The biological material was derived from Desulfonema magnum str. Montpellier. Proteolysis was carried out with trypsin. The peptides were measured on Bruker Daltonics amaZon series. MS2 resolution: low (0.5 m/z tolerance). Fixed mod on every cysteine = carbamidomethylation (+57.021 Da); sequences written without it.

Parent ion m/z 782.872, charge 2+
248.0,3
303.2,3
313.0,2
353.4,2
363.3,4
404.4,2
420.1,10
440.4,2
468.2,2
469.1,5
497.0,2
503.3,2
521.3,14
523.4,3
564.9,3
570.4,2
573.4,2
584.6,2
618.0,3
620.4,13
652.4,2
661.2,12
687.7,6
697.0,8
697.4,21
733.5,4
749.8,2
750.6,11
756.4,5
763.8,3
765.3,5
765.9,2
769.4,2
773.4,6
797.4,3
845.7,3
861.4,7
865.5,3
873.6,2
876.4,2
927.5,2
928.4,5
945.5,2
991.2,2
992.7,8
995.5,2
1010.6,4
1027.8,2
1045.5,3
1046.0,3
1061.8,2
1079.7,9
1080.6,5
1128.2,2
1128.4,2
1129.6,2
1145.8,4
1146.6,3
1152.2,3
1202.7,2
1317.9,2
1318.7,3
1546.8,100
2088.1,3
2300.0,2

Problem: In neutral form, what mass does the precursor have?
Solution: Taking the proton mass 1.00728 off the m/z and then multiplying by 2 gives 1563.729 Da.

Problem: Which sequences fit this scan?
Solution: TAAGNASMQIVTGDTK (confidence 99%)

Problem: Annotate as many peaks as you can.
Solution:
* 248.0 = y2
* 363.3 = y3
* 420.1 = y4
* 521.3 = y5
* 620.4 = y6
* 733.5 = y7
* 861.4 = y8
* 992.7 = y9
* 497.0 = y9(2+)
* 1079.7 = y10
* 661.2 = y13(2+)
* 697.0 = y14(2+)
* 573.4 = b7
* 945.5 = b10
* 1145.8 = b12
* 1202.7 = b13
* 503.3 = y5-H2O
* 652.4 = y13-H2O(2+)
* 468.2 = b6-H2O
* 927.5 = b10-H2O
* 928.4 = b10-NH3
* 1027.8 = b11-NH3
* 1128.4 = b12-NH3
* 1080.6 = y10 isotope
* 1129.6 = b12-NH3 isotope
* 1146.6 = b12 isotope

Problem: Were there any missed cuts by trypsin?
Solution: The peptide contains none.